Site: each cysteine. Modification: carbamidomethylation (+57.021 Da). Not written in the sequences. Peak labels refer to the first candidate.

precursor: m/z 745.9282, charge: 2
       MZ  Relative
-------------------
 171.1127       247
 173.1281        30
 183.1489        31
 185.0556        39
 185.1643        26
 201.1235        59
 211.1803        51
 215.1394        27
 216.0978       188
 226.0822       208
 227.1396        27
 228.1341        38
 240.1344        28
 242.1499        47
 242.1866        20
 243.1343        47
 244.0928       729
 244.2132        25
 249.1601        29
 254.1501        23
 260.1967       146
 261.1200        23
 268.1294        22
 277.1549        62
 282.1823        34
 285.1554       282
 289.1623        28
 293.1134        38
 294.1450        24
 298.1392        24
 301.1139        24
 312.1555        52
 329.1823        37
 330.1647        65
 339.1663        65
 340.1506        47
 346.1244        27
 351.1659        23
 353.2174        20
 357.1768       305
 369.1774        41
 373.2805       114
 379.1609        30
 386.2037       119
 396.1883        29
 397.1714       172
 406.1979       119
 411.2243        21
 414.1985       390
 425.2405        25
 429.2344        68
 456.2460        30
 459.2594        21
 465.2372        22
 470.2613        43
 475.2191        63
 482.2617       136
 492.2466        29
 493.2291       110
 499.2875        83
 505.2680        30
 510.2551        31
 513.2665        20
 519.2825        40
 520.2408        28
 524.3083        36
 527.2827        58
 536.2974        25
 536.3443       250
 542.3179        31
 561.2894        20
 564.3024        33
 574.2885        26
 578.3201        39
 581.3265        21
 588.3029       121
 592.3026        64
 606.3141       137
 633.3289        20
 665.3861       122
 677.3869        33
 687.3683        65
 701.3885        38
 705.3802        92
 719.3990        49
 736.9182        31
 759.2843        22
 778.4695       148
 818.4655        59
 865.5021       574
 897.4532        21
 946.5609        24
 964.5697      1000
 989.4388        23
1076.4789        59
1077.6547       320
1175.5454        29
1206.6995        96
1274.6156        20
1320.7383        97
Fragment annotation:
260.1967 → y2
373.2805 → y3
536.3443 → y4
665.3861 → y5
778.4695 → y6
865.5021 → y7
964.5697 → y8
1077.6547 → y9
1206.6995 → y10
1320.7383 → y11
171.1127 → b2
285.1554 → b3
414.1985 → b4
527.2827 → b5
242.1866 → y2-H2O
946.5609 → y8-H2O
268.1294 → b3-NH3
396.1883 → b4-H2O
397.1714 → b4-NH3
510.2551 → b5-NH3
386.2037 → a4
499.2875 → a5
736.9182 → prec-H2O(2+)
173.1281 → int. SL-CO
201.1235 → int. SL
215.1394 → int. EI-CO
216.0978 → int. NE-CO
226.0822 → int. NE-H2O
228.1341 → int. IN
243.1343 → int. EI
244.0928 → int. NE
249.1601 → int. YL-CO
277.1549 → int. YL
293.1134 → int. EY
312.1555 → int. SLE-H2O
330.1647 → int. SLE
339.1663 → int. INE-H2O
357.1768 → int. INE
406.1979 → int. LEY
429.2344 → int. EIVS
456.2460 → int. NEIV
470.2613 → int. INEI
493.2291 → int. SLEY
519.2825 → int. LEYL
Sequence: GINEIVSLEYLLK
ID confidence: high, 99%
Precursor error: +1.8 ppm
Cleavages seen: 10 of 12
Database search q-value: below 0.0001
From protein: SnoRNA binding protein, putative (EHI_183900, C4MAW3)
Location: 38-50
Protein's organism: Entamoeba histolytica
Observed mass: 1489.842 Da
Order not shown by the fragments: G1-I2, L12-K13

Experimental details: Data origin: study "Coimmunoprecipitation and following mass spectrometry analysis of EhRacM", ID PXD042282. Taxonomy: Entamoeba histolytica HM-1:IMSS. Proteins were subjected to digestion with trypsin. MS/MS acquired on Orbitrap Fusion Lumos.